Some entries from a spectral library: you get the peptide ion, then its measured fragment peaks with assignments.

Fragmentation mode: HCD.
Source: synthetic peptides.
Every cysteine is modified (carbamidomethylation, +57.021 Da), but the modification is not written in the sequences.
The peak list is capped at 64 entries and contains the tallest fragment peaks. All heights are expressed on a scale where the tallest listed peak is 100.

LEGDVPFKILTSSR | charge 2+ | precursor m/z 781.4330
129.102	11	?
147.113	3	?
147.422	3	?
175.119	5	y1
199.180	3	int. IL-CO
215.139	6	a2
227.175	2	int. IL
243.134	16	b2
272.123	3	int. GDV
300.156	3	b3
302.098	5	int. EGD
349.185	2	y3
355.162	3	?
373.173	3	?
373.223	7	int. PFK
383.156	4	?
385.206	2	?
397.172	4	b4-H2O
401.168	8	int. EGDV
415.183	16	b4
442.194	14	?
450.232	8	y4
468.245	2	?
472.275	4	?
486.256	17	a5
496.238	3	b5-H2O
514.251	19	b5
524.812	19	y9²⁺
543.292	3	?
557.243	3	?
563.315	16	y5
574.346	30	y10²⁺
651.382	14	?
660.369	37	y12²⁺
676.401	12	y6
716.890	2	?
717.388	3	?
724.405	3	?
724.891	14	y13²⁺
727.790	3	?
737.391	5	?
738.878	4	?
739.385	6	?
749.409	4	?
750.416	14	?
753.398	4	?
759.418	2	?
759.909	2	?
763.742	2	?
763.917	9	?
772.426	18	precursor-H2O²⁺
773.419	9	?
804.492	5	y7
809.376	2	?
951.567	5	y8
979.486	7	?
999.552	7	b9
1031.587	2	y9-NH3
1048.615	100	y9
1105.644	3	?
1112.642	2	b10
1147.686	6	y10
1277.869	2	?
1319.739	9	y12
Estimated confidence: very high

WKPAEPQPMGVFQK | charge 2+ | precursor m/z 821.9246
129.103	16	y1-H2O
147.113	2	y1
159.091	7	imm(W)
170.060	4	?
184.108	3	?
201.000	2	?
270.160	7	?
275.172	3	y2
292.747	2	?
298.156	55	b2-NH3
301.949	2	?
308.870	2	?
310.176	4	?
315.181	57	b2
372.431	2	?
381.009	2	?
381.377	2	?
422.238	5	y3
434.697	2	?
454.229	5	?
561.280	2	?
571.255	2	?
578.332	3	y5
595.283	4	b5-NH3
612.314	14	b5
615.747	2	?
664.837	68	y12²⁺
728.886	7	y13²⁺
747.339	2	?
749.366	3	?
757.377	3	?
757.871	3	?
778.372	2	?
779.371	5	?
779.887	2	?
790.363	4	?
792.391	2	?
794.383	3	?
799.906	4	?
800.382	5	?
801.398	2	?
804.387	3	?
806.430	11	y7
812.919	12	precursor-H2O²⁺
813.416	24	precursor-NH3²⁺
813.906	20	?
816.413	2	?
830.886	2	?
837.425	3	b7
972.463	2	?
974.230	2	?
1031.533	37	y9
1033.559	4	?
1064.383	2	?
1128.643	2	?
1160.557	3	?
1161.589	3	?
1221.604	2	b11
1328.668	100	y12
1335.669	2	?
1387.492	2	?
1478.021	2	?
1516.198	2	?
1561.519	2	?
Estimated confidence: very high

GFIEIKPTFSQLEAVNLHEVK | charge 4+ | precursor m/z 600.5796
120.081	43	imm(F)
129.102	39	y1-H2O
147.112	17	y1
147.410	12	?
147.422	16	?
171.113	14	?
177.102	62	a2
185.128	15	?
199.180	13	?
201.087	18	?
201.123	14	?
205.097	40	b2
211.144	15	?
219.149	17	?
227.175	15	?
229.118	13	?
243.134	29	?
284.197	18	?
302.135	26	?
318.181	13	b3
413.276	13	?
455.261	13	y8²⁺
457.727	12	?
496.277	19	?
496.611	21	?
507.304	17	?
519.783	25	y9²⁺
526.360	18	?
533.973	24	?
549.556	25	y19⁴⁺
549.808	18	y19⁴⁺ 13C
550.058	28	y19⁴⁺ 13C2
571.305	13	y15³⁺
572.313	21	?
572.833	23	?
576.325	18	y10²⁺
579.327	18	?
582.804	19	?
591.800	17	?
592.311	13	?
594.321	27	?
594.991	41	?
614.339	17	?
651.698	18	y17³⁺
683.033	15	?
683.870	15	y12²⁺
688.709	47	?
694.713	59	y18³⁺
732.407	100	y19³⁺
739.408	17	y6
743.908	37	?
744.413	49	?
769.928	16	?
776.915	20	?
777.415	29	?
779.938	12	?
794.944	13	?
800.953	14	?
801.452	15	?
805.413	19	?
852.454	13	?
856.453	43	y15²⁺
856.954	58	y15²⁺ 13C
886.504	12	b8
Estimated confidence: very high